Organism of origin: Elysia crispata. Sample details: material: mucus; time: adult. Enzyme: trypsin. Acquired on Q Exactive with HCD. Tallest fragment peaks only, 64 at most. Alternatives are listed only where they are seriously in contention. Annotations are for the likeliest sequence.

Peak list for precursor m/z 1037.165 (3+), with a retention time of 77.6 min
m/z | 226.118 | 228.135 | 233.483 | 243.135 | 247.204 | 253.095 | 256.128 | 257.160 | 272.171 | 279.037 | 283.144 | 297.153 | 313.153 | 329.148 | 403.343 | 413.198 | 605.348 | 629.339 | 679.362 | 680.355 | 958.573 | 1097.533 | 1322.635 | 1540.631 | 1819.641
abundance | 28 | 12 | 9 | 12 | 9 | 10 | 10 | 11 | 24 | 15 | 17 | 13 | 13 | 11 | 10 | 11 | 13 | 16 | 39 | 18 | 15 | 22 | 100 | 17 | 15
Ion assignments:
- 226.118: internal PQ
- 243.135: internal EL
- 272.171: y2
- 283.144: a2
- 313.153: internal PQS
- 329.148: internal AQE
- 679.362: y5
- 1097.533: y9
- 1322.635: y11
Call: FYQASTSELYGLAQEVPQSETTPFYPR
Conf.: low
Also possible: -